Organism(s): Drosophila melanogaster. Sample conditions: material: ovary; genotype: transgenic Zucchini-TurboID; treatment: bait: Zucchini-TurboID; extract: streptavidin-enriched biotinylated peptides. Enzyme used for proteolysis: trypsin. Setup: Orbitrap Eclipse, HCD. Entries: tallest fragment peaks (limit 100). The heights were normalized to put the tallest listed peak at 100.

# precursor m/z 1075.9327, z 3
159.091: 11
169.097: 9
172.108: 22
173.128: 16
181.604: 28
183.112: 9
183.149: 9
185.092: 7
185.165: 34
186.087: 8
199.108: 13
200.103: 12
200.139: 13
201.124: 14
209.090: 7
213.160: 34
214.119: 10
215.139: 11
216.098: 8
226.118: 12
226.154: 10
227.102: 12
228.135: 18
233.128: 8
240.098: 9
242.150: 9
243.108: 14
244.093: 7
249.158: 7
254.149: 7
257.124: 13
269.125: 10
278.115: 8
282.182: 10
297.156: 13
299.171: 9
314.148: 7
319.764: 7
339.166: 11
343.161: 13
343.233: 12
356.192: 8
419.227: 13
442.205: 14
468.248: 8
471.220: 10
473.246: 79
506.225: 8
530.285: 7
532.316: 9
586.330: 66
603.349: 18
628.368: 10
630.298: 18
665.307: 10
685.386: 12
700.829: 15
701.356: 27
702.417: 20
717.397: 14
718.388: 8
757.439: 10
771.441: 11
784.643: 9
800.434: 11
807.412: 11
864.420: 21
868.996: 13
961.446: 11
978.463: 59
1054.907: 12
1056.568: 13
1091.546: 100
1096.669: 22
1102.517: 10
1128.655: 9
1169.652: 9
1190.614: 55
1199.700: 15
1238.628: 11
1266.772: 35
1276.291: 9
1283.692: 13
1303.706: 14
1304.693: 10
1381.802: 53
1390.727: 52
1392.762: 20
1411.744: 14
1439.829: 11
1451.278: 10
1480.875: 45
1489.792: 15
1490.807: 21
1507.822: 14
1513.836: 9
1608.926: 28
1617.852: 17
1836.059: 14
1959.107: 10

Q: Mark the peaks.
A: internal-SL-CO = 173.128, internal-SL-H2O = 183.112, internal-PS = 185.092, a2 = 185.165, internal-VQ-CO = 200.139, internal-SL = 201.124, b2 = 213.160, internal-IT = 215.139, internal-VQ = 228.135, internal-QQ = 257.124, internal-NY = 278.115, internal-DVQ = 343.161, internal-VQQ = 356.192, internal-DVQQ = 471.220, y4 = 473.246, internal-INYD = 506.225, y5 = 586.330, y6 = 701.356, y14-H2O²⁺ = 800.434, y7 = 864.420, b16²⁺ = 868.996, y8 = 978.463, y9 = 1091.546, b10 = 1096.669, y10 = 1190.614, b12 = 1266.772, y23-NH3²⁺ = 1283.692, y11 = 1303.706, b13 = 1381.802, y12 = 1390.727, b14 = 1480.875, y13 = 1489.792, y13 M+1 = 1490.807, b15 = 1608.926, y14 = 1617.852, b17 = 1836.059

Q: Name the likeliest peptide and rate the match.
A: VLITTDLLARGIDVQQVSLVINYDLPSNR, 99%